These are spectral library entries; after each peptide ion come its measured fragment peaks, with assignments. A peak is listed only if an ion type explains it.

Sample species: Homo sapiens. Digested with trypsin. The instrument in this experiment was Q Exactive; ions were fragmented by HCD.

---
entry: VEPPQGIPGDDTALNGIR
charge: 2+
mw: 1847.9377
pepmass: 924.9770
mz: [175.12,201.12,226.12,229.12,283.14,299.17,323.17,380.19,396.22,493.27,564.78,721.38,744.43,762.38,802.41,810.91,859.46,1031.50,1111.53,1128.56,1241.64,1409.68,1426.71,1523.76,1620.82]
h: [2,1,3,2,4,1,4,7,5,20,3,7,6,7,3,100,6,3,2,69,2,2,1,8,1]
ann: ["y1","a2","PQ internal","b2","PQG internal","QGI internal","PPQ internal","PPQG internal","PQGI internal","PPQGI internal","y11 2+","b7","y7","y15 2+","y16-NH3 2+","y16 2+","y8","y10","y11-NH3","y11","y12","y14-NH3","y14","y15","y16"]
Match confidence: near certain

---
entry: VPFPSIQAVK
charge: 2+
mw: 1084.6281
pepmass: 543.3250
mz: [84.04,84.08,86.10,101.07,120.08,129.10,130.09,147.11,169.13,185.09,197.13,217.13,245.13,371.72,426.23,497.27,596.34,742.44,889.51,986.56]
h: [15,35,100,3,95,48,17,27,19,3,31,46,19,14,5,13,5,73,17,3]
ann: ["imm Q-NH3","imm K-NH3","imm L/I","imm Q","imm F","y1-H2O","y1-NH3","y1","a2","PS internal","b2","PF-CO internal","PF internal","y7 2+","PSIQ internal","PSIQA internal","PSIQAV internal","y7","y8","y9"]
Match confidence: very likely

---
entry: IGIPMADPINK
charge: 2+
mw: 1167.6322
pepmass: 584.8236
mz: [84.08,86.10,104.05,129.10,130.09,143.12,147.11,153.10,171.11,261.15,300.14,415.16,443.23,471.29,625.30,657.35,788.39,885.45]
h: [15,100,7,24,9,3,13,6,11,10,3,19,37,33,3,14,9,32]
ann: ["imm K-NH3","imm L/I","imm M","y1-H2O","y1-NH3","a2","y1","b2-H2O","b2","y2","PMA internal","PMAD internal","y8 2+","y4","PMADPI internal","y6","y7","y8"]
Match confidence: near certain